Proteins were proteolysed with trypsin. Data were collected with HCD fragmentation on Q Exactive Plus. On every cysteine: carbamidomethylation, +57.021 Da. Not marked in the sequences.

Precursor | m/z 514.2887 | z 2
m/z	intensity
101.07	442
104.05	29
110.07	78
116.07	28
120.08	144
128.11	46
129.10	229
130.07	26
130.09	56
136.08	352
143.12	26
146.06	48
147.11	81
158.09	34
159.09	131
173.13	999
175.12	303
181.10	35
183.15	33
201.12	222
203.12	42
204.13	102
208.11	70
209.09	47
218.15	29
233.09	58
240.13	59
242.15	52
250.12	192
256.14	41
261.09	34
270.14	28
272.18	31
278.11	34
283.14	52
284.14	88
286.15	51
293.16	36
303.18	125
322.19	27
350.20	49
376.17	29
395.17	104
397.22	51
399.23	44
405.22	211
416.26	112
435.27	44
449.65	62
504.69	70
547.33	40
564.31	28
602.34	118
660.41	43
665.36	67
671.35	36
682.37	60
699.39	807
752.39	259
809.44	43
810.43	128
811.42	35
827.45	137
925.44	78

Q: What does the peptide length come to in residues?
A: Peptide length = 8 residues.

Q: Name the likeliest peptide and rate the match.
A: {"SIQPWLQR": 0.99}

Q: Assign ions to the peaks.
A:
  175.12 y1
  303.18 y2
  416.26 y3
  602.34 y4
  699.39 y5
  350.20 y5^2
  827.45 y6
  201.12 b2
  158.09 y1-NH3
  286.15 y2-NH3
  399.23 y3-NH3
  293.16 y4-NH3^2
  682.37 y5-NH3
  810.43 y6-NH3
  173.13 a2
  242.15 int. IQ
  256.14 int. PW-CO
  284.14 int. PW
  397.22 int. PWL
  101.07 Imm-Q
  159.09 Imm-W
Likely co-fragmented peptide: NYSTELFR, 2+, precursor 515.25. Ions: b2 278.11, y2 322.19, y3 435.27, y4 564.31, y5 665.36, y6 752.39